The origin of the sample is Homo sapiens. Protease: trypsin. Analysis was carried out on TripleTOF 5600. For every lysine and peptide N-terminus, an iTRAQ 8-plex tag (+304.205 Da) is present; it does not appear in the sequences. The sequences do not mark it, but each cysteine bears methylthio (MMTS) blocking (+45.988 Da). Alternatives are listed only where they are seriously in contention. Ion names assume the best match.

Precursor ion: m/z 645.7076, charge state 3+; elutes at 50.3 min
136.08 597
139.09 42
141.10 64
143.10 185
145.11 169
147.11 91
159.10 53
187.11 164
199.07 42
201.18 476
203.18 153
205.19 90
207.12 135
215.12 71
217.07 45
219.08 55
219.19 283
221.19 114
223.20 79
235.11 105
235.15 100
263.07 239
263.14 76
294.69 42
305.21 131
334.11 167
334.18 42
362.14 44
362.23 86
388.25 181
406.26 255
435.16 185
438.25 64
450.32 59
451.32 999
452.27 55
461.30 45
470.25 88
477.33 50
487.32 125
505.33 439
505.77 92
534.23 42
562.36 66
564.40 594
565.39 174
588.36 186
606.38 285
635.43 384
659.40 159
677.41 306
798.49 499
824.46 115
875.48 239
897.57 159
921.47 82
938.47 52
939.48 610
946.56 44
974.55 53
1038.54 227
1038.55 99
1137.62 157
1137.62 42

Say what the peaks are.
- 136.08: imm. Y
- 207.12: internal YA-CO
- 235.11: internal YA
- 263.14: internal VY
- 305.21: cleaved tag
- 334.11: internal AM[+15.9949]D
- 334.18: internal VYA
- 406.26: b1
- 451.32: y1
- 477.33: a2
- 487.32: b2-H2O
- 505.33: b2
- 564.40: y2
- 588.36: b3-H2O
- 606.38: b3
- 635.43: y3
- 659.40: b4-H2O
- 677.41: b4
- 798.49: y4
- 824.46: b5
- 875.48: b6-CH4SO
- 897.57: y5
- 921.47: b6-H2O
- 939.48: b6
- 974.55: b7-CH4SO
- 1038.54: b7
- 1137.62: b8

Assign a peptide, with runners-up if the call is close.
TVTAM[+15.9949]DVVYALK, 0.99

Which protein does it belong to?
Histone H4 (H4C1, P62805), residues 81 to 92.

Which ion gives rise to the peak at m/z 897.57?
m/z 897.57 = y5; the last 5 residues (VYALK), charge 1+.

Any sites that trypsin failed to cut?
None present.

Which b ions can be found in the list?
b1, b2, b3, b4, b5, b6, b7 and b8.